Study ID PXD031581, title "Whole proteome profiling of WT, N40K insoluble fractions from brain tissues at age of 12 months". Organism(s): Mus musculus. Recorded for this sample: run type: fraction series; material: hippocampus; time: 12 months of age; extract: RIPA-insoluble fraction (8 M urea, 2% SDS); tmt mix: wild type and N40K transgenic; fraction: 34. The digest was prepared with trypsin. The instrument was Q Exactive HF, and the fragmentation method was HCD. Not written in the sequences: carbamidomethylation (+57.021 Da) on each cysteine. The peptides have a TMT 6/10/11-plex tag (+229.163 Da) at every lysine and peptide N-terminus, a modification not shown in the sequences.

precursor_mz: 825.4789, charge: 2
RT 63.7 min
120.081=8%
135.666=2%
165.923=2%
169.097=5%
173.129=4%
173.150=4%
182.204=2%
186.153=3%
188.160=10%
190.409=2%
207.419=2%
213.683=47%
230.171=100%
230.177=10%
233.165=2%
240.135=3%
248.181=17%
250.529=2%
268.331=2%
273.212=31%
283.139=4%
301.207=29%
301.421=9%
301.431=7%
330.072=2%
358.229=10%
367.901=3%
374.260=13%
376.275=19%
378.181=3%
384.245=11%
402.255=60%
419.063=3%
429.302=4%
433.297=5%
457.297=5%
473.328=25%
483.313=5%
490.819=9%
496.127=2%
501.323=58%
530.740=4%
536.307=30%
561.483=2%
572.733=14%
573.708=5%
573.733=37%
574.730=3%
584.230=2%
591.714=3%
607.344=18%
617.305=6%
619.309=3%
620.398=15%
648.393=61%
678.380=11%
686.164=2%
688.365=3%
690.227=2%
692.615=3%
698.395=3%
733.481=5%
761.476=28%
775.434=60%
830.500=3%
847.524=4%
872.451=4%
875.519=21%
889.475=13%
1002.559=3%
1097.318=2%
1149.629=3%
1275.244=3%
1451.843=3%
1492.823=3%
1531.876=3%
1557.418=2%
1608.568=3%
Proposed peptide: ATVFLNPAACK
Certainty: almost certain, 99%
Modified residues: only the fixed ones | Elemental formula: C69[13C]8H126N16[15N]2O19S | Intensity explained: 69% | Bond coverage: 10 of 10 | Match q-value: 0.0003 | From protein: Acylglycerol kinase, mitochondrial (Agk, Q9ESW4) | Residues: 63-73 | Protein's organism: Mus musculus | Measured neutral mass: 1648.943 Da | Order not shown by the fragments: none
Annotation: cleaved tag 230.171 | b4 648.393 | y5 775.434 | b2 402.255 | b3 501.323 | a1 273.212 | y2 536.307 | b1 301.207 | b5 761.476 | a3 473.328 | b6 875.519 | y1 376.275 | y3 607.344 | a4 620.398 | y6 889.475 | a2 374.260 | y4 678.380 | b2-18 384.245 | imm F 120.081 | b3-18 483.313 | PA internal 169.097 | a5 733.481 | NPA internal 283.139 | a6 847.524 | y6-17 872.451 | y7 1002.559 | PAA internal 240.135 | y8 1149.629